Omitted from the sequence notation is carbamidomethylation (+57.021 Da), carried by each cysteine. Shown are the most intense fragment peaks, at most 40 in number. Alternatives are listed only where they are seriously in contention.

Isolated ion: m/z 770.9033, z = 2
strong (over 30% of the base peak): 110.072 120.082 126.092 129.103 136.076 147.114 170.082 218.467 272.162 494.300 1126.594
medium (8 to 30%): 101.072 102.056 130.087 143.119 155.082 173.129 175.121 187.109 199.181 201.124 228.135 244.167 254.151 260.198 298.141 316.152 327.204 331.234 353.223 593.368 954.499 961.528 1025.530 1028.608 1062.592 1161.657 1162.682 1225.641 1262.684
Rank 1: K(+86.00)TVTAM(+15.99)DVVYALK (0.99)
Chemical formula: C68H113N15O23S; Theoretical neutral mass: 1539.7854 Da; Cleavages seen: 9 of 12; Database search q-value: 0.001; Precursor neutral mass: 1539.792 Da; Residues the ladder does not order: K1-T2, M6-V8
Marked peaks:
y1-H2O+ 129.103
y1-NH3+ 130.087
imm. Y 136.076
y1+ 147.114
a1+ 187.109
int. VTA-H2O 254.151
y2+ 260.198
int. VTA 272.162
b2-H2O+ 298.141
b2+ 316.152
y3+ 331.234
y4+ 494.300
y5+ 593.368
y8+ 954.499
y9-CH4SO+ 961.528
y9+ 1025.530
y10-CH4SO+ 1062.592
y10+ 1126.594
y11-CH4SO+ 1161.657

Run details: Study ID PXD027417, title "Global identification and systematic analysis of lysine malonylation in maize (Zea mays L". Sample organism: Zea mays. Digestion of the proteins employed trypsin. Fragmentation was carried out by HCD, with Q Exactive Plus as the instrument.